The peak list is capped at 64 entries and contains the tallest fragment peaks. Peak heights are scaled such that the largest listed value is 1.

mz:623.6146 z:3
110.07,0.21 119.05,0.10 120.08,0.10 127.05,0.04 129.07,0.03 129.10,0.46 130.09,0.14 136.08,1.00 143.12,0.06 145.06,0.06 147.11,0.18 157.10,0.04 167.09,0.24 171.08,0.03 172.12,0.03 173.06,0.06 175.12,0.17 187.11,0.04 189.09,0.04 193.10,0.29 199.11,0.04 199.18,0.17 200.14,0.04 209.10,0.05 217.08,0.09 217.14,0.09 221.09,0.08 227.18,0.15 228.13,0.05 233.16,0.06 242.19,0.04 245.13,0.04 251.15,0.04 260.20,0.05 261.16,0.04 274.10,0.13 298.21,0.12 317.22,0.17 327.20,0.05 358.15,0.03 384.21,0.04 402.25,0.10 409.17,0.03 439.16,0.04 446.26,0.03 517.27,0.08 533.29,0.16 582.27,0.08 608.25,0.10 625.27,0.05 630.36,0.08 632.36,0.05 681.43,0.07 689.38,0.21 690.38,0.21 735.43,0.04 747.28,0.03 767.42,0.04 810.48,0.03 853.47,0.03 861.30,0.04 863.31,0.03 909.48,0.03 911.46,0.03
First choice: [Carbamidomethyl]-DGSYHEDVGYGVSEGLK (confidence 0.55); DGSYH[Carbamidomethyl]EDVGYGVSEGLK (confidence 0.10)
Localization is not certain.
Explained peaks under the best match:
136.08  immonium Y
129.10  y1-H2O
110.07  immonium H
689.38  y7
147.11  y1
317.22  y3
533.29  y5
130.09  y1-NH3
274.10  int SEG
145.06  a1
173.06  b1
632.36  y6
260.20  y2
861.30  b7
242.19  y2-H2O
446.26  y4

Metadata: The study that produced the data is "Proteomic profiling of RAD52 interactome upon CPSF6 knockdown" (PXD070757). Source organism: Homo sapiens. Sample conditions: strain: HEK293T; material: cells; treatment: RAD52-FLAG bait; extract: anti-FLAG immunoprecipitation. The peptides result from digestion with trypsin. Instrument: Q Exactive; fragmentation: HCD.